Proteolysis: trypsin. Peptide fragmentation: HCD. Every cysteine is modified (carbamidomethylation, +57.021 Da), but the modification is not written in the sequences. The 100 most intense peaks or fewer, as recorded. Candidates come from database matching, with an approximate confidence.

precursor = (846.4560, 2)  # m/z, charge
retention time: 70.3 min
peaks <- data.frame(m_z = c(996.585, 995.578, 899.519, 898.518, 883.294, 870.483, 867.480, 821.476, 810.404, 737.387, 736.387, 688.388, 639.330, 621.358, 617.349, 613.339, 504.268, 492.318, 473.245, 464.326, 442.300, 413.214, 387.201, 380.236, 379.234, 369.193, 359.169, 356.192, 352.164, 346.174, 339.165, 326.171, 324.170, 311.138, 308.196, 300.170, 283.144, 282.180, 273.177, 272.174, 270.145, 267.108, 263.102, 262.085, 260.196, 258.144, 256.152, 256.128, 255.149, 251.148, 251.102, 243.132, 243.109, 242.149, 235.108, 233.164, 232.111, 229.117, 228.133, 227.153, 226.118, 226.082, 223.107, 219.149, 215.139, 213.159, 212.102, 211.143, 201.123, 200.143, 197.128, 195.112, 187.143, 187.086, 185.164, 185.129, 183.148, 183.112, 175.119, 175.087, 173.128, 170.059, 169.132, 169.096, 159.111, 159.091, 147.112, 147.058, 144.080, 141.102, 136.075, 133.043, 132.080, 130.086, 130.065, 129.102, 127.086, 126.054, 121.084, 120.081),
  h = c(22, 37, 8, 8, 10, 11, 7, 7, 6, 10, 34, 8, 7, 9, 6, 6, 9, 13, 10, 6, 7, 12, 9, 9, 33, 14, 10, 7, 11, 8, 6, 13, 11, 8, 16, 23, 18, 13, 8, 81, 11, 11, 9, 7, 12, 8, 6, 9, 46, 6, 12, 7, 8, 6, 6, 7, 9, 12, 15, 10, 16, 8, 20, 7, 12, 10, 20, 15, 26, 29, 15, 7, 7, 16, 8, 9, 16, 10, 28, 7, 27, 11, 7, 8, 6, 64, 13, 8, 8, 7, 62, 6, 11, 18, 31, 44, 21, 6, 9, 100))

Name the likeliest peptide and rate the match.
WLSYFPPLAIEDLK, firm, 99%

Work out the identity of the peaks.
120.081,F immonium
121.084,F immonium 13C
129.102,y1-H2O
130.086,y1-NH3
136.075,Y immonium
147.112,y1
159.091,W immonium
260.196,y2
272.174,a2
273.177,a2 13C
282.180,PLA internal
300.170,b2
308.196,PPL internal
369.193,b3-H2O
379.234,PPLA internal
380.236,PPLA internal 13C
387.201,b3
492.318,PPLAI internal
504.268,y4
617.349,y5
621.358,PPLAIE internal
639.330,PLAIED internal
688.388,y6
898.518,y8
899.519,y8 13C
995.578,y9
996.585,y9 13C

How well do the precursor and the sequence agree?
Since the calculated m/z is 846.4558, the error works out to +0.2 ppm.

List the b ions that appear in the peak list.
b2 and b3.

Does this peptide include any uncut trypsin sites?
Count: 0.